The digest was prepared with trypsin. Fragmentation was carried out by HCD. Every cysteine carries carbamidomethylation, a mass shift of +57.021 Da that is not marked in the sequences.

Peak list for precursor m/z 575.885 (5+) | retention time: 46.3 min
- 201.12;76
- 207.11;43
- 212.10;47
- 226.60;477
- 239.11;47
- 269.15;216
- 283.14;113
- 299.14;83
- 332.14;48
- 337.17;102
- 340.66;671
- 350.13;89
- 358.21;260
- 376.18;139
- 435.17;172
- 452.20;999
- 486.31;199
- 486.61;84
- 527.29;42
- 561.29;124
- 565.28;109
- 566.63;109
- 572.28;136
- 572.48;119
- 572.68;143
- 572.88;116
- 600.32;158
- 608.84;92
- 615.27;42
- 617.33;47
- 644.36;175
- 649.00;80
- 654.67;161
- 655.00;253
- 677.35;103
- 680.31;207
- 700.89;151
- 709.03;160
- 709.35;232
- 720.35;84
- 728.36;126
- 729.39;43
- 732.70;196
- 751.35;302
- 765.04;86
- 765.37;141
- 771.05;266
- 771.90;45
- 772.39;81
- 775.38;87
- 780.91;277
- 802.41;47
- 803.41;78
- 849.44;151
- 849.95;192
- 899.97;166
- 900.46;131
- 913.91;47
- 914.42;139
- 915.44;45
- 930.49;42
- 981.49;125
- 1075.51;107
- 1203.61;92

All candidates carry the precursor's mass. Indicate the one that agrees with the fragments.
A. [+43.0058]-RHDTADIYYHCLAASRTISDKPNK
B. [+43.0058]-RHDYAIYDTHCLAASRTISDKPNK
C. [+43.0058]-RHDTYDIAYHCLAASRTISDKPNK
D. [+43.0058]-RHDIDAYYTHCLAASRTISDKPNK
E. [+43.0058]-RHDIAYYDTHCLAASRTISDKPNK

[+43.0058]-RHDIDAYYTHCLAASRTISDKPNK, listed as D.

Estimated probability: 0.99
Assignments: 201.12 is int(IS), 212.10 is int(PN), 226.60 is b3++, 239.11 is int(TH), 283.14 is b4++, 332.14 is b5-NH3++, 337.17 is b2, 340.66 is b5++, 358.21 is y3, 376.18 is b6++, 435.17 is b3-NH3, 452.20 is b3, 486.31 is y4, 565.28 is b4, 566.63 is y15+++, 572.28 is precursor-H2O^5, 572.48 is precursor-NH3^5, 572.68 is precursor-NH3^5 isotope, 600.32 is y16+++, 608.84 is y11++, 644.36 is y12++, 654.67 is y17+++, 655.00 is y17+++ isotope, 680.31 is b5, 700.89 is y13++, 709.03 is y18+++, 732.70 is y19+++, 751.35 is b6, 771.05 is y20+++, 771.90 is y14-H2O++, 772.39 is y14-NH3++, 780.91 is y14++, 849.44 is y15++, 849.95 is y15++ isotope, 899.97 is y16++, 914.42 is b7, 981.49 is y17++, 1203.61 is y21-H2O++